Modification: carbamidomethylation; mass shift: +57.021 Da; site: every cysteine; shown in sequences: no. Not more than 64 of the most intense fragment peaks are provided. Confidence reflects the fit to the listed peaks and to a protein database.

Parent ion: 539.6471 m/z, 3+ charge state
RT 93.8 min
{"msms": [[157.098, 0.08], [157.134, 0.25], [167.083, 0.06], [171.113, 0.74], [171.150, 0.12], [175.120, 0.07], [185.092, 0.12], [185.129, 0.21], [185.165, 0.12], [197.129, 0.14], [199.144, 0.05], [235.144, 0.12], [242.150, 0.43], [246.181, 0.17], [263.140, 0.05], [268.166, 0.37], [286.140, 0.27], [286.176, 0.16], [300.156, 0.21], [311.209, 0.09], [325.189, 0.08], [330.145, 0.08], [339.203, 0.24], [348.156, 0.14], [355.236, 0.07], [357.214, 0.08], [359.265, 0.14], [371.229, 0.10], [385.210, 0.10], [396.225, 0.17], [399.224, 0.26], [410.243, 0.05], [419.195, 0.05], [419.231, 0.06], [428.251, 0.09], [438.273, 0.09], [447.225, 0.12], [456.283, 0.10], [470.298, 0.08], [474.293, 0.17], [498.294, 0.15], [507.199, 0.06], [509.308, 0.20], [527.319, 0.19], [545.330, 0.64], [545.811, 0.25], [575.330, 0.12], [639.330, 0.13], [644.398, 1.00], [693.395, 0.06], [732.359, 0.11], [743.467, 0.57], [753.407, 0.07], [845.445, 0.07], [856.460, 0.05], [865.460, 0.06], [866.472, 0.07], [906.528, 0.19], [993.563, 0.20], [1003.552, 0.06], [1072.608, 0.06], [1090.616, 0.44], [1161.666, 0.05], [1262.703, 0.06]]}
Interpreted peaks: 157.098 PS-CO internal | 157.134 AL-CO internal | 167.083 PS-H2O internal | 171.113 b2 | 171.150 VV-CO internal | 185.092 PS internal | 185.129 AL internal | 199.144 VV internal | 235.144 YV-CO internal | 242.150 b3 | 246.181 y2 | 263.140 YV internal | 268.166 ALT-H2O internal | 286.140 VAD internal | 286.176 ALT internal | 300.156 ADL internal | 330.145 PSY-H2O internal | 348.156 PSY internal | 355.236 b4 | 357.214 ALTA internal | 359.265 y3 | 385.210 VVAD internal | 399.224 VADL internal | 419.195 APSY internal | 438.273 b5-H2O | 447.225 PSYV internal | 456.283 b5 | 474.293 y4 | 509.308 b6-H2O | 527.319 b6 | 545.330 y5 | 545.811 y10++ | 644.398 y6 | 693.395 b8-H2O | 743.467 y7 | 856.460 b9-H2O | 906.528 y8 | 993.563 y9 | 1072.608 b11 | 1090.616 y10 | 1262.703 y12
Proposed peptides:
1. AVALTAPSYVVADLVK | 0.99
Mods: none | Theoretical neutral mass: 1615.9185 Da | Error: +0.6 ppm | Intensity explained: 79% | Bond coverage: 13 of 15 | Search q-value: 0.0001 | Order taken from the database: A1-V2, V15-K16

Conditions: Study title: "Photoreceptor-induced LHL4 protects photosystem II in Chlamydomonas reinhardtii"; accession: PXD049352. Source species: Chlamydomonas reinhardtii. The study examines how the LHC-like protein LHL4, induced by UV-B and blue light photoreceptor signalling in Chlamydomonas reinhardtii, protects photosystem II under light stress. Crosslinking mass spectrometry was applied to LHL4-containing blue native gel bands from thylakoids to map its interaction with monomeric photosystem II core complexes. Peptides were generated by digestion with trypsin. MS used: Orbitrap Exploris 480.